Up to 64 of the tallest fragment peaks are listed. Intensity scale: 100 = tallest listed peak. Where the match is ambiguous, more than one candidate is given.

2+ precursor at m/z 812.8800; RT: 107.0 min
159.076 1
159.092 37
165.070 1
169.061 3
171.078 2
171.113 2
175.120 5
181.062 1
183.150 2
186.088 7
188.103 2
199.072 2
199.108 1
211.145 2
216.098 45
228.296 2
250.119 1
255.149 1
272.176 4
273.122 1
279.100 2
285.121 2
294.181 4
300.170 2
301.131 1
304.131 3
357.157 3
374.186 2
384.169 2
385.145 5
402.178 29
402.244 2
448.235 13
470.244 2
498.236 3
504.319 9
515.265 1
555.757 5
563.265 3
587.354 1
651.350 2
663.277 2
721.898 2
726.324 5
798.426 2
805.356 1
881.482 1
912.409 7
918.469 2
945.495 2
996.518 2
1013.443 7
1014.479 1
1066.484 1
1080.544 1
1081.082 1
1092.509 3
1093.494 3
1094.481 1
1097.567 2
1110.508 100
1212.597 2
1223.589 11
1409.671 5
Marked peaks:
- 1110.51: y(9)
- 216.10: b(2)
- 159.09: immonium W
- 402.18: b(3)
- 448.24: y(4)
- 1223.59: y(10)
- 912.41: y(7)
- 726.32: y(6)
- 175.12: y(1)
- 1409.67: y(11)
- 555.76: y(9) 2+
- 272.18: internal WL-CO
- 563.27: y(5)
- 498.24: b(4)-NH3
- 279.10: internal YD
- 384.17: b(3)-H2O
- 374.19: a(3)
- 171.11: internal PT-CO
- 199.07: b(2)-NH3
- 183.15: internal LP-CO
- 663.28: internal PTWYD
- 188.10: a(2)
- 211.15: internal LP
- 300.17: internal WL
- 199.11: internal PT
- 515.27: b(4)
- 301.13: internal NW
Proposed sequence: TNWLPTWYDAAMR (prob. 0.99)
Calculated mass: 1623.7504 Da
Precursor error: -3.0 ppm
Measured neutral mass: 1623.745 Da
Order taken from the database: T1-N2, P5-T6, A10-M12

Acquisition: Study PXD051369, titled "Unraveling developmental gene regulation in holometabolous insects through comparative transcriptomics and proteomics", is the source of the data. Source species: Bombyx mori. The sample: material: whole animal; time: pupa, day 3 post-pupation; stage: pupa. Enzymatic digestion was performed using trypsin. Note that the data were acquired on Orbitrap Exploris 480 with HCD fragmentation.